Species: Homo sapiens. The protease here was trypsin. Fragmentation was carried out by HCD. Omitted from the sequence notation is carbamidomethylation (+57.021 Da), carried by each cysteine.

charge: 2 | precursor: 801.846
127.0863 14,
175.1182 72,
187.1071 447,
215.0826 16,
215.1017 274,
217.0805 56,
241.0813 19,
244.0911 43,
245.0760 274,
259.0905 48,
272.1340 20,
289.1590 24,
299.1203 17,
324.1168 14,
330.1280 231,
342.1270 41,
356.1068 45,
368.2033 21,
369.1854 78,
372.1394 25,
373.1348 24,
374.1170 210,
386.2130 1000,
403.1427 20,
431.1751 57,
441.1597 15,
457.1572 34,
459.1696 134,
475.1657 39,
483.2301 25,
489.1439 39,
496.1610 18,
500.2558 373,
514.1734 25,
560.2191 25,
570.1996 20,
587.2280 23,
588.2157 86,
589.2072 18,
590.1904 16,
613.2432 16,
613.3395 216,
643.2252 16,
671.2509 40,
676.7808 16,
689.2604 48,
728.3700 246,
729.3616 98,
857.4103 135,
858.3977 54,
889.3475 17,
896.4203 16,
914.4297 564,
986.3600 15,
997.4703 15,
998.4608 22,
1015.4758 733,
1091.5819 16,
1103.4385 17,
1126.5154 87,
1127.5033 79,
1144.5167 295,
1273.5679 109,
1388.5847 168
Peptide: DVDQ[+0.9840]ETGEDLNPNR
Chance of being right: 99%
Modified residues: deamidation on Q4
Molecular formula: C63H99N19O30
Theoretical neutral mass: 1601.6805 Da
Matched intensity: 90%
Bond coverage: 12 of 13
Precursor neutral mass: 1601.677 Da
Ion assignments: 386.21 y3, 1015.48 y9, 914.43 y8, 187.11 a2, 500.26 y4, 1144.52 y10, 245.08 int. DQ[+0.9840], 215.10 b2, 728.37 y6, 330.13 b3, 613.34 y5, 374.12 int. DQ[+0.9840]E, 1388.58 y12, 857.41 y7, 459.17 b4, 1273.57 y11, 1126.52 y10-H2O, 588.22 b5, 369.19 y3-NH3, 175.12 y1, 431.18 a4, 217.08 int. DQ[+0.9840]-CO, 259.09 int. Q[+0.9840]E, 689.26 b6, 356.11 int. DQ[+0.9840]E-H2O, 671.25 b6-H2O, 475.17 int. DQ[+0.9840]ET, 483.23 y4-NH3, 560.22 a5, 289.16 y2, 368.20 y3-H2O, 272.13 y2-NH3, 570.20 b5-H2O, 403.14 int. TGED, 241.08 int. Q[+0.9840]E-H2O, 1103.44 b10, 896.42 y8-H2O, 441.16 b4-H2O, 997.47 y9-H2O